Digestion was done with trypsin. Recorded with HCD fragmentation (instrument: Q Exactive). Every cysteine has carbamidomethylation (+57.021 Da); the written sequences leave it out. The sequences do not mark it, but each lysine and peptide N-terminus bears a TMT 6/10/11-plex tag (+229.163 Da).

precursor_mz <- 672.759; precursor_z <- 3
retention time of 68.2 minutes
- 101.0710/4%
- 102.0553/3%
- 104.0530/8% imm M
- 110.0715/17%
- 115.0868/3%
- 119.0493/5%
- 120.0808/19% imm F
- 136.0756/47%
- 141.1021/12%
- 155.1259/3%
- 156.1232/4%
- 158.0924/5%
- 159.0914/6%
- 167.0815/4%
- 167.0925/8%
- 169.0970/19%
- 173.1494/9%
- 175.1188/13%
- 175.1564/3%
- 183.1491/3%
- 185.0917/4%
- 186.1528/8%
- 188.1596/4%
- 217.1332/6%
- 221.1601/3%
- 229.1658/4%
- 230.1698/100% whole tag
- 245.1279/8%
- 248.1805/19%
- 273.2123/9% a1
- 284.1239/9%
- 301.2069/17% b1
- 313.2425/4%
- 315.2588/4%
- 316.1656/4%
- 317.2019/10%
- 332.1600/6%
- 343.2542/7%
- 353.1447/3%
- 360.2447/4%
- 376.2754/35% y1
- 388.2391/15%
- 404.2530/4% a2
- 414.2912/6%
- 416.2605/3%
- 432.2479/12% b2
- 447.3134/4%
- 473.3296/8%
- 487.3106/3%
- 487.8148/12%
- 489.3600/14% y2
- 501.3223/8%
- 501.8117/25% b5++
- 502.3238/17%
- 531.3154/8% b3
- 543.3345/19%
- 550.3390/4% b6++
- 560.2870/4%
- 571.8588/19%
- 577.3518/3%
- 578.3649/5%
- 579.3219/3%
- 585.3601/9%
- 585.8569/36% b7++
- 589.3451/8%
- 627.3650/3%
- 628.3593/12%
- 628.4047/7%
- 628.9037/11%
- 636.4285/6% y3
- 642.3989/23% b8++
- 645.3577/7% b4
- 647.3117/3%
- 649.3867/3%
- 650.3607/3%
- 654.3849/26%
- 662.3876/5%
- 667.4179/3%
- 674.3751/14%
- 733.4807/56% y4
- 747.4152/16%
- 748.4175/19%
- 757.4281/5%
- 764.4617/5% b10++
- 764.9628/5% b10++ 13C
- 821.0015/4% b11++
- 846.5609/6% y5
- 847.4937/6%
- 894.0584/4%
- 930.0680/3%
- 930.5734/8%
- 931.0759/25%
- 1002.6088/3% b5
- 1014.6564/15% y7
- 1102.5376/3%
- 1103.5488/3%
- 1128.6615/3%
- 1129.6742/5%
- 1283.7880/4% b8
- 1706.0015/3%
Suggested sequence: AMVNKPALPFLK
Confidence in the match: confident, 99%
Monoisotopic mass: 2015.2574 Da; Bond coverage: 11 of 11; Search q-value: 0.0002; Measured neutral mass: 2015.255 Da; Order not shown by the fragments: none